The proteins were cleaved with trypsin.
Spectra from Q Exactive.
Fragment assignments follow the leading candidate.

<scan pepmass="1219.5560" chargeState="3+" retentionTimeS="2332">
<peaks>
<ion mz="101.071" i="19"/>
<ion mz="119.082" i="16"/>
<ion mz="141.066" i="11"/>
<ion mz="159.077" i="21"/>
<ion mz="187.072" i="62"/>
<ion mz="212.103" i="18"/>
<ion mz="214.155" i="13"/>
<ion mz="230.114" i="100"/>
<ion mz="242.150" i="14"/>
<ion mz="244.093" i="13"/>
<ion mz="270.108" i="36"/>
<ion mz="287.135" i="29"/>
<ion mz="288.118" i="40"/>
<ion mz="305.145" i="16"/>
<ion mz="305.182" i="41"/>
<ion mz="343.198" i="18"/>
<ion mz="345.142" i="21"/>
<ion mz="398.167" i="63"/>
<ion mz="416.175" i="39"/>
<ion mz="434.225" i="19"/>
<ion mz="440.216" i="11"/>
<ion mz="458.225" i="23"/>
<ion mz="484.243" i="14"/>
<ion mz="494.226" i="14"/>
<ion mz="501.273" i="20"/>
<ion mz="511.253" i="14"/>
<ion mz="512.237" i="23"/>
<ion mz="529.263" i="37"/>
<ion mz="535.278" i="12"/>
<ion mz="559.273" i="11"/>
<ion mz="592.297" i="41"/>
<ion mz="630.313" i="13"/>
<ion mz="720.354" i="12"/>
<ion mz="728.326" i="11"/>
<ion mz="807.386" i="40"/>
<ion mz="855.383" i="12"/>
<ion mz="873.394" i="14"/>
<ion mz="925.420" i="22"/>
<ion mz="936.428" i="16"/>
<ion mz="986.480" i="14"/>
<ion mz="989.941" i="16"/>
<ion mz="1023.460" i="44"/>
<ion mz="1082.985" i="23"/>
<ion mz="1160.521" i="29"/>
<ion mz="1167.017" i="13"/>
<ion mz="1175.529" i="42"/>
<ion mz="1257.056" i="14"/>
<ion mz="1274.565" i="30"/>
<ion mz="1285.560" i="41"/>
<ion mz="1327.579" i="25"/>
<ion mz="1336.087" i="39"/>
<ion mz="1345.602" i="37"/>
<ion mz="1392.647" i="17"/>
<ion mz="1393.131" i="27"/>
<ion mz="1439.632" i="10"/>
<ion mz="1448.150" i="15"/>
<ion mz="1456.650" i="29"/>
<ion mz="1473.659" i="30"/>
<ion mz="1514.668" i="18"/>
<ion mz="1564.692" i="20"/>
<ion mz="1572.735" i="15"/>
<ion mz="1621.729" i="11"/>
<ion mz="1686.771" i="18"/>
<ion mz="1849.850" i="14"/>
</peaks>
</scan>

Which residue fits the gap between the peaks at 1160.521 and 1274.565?
A difference of 114.044 is observed; it matches asparagine (N), residue mass 114.043.

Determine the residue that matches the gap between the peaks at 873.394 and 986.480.
The separation is 113.086, consistent with leucine or isoleucine (L/I) at residue mass 113.084.

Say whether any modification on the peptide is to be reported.
Modifications to report: none.

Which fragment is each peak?
305.18 → y3 +GTK
434.23 → y4 +E
535.28 → y5 +T
592.30 → y6 +G
720.35 → y7 +Q
807.39 → y8 +S
936.43 → y9 +E
1023.46 → y10 +S
512.24 → y10^2
1160.52 → y11 +H
1274.57 → y12 +N
1345.60 → y13 +A
1473.66 → y14 +Q
1572.74 → y15 +V
1686.77 → y16 +N
1849.85 → y17 +Y
925.42 → y17^2
989.94 → y18^2 +E
1082.99 → y19^2 +W
1175.53 → y21^2 +GQ
1257.06 → y22^2 +Y
1285.56 → y23^2 +G
1336.09 → y24^2 +T
1456.65 → y26^2 +QL
1564.69 → y28^2 +TD
187.07 → b2 +GE
288.12 → b3 +T
416.18 → b4 +Q
529.26 → b5 +I
630.31 → b6 +T
873.39 → b8 +DQ
986.48 → b9 +L
1327.58 → y13-18
728.33 → y14-18^2
1167.02 → y21-17^2
1448.15 → y26-17^2
270.11 → b3-18
398.17 → b4-18
511.25 → b5-18
855.38 → b8-18
159.08 → a2
212.10 → internal-TQ-18
214.16 → internal-QI-28
230.11 → internal-TQ
242.15 → internal-QI
244.09 → internal-DQ
287.14 → internal-QGT
343.20 → internal-TQI
345.14 → internal-TDQ
458.23 → internal-QITD
101.07 → imm. Q

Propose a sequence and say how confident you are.
GETQITDQLTGYGQWEYNVQANHSESQGTEGTK
Match confidence: 99%

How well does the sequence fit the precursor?
The deviation from the calculated m/z of 1219.5506 is +4.4 ppm.

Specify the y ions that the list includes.
y3, y4, y5, y6, y7, y8, y9, y10, y11, y12, y13, y14, y15, y16, y17, y18, y19, y21, y22, y23, y24, y26 and y28.

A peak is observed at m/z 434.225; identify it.
Identity of m/z 434.225: y4 - the last 4 residues (EGTK), charge 1+.

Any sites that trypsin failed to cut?
Count: 0.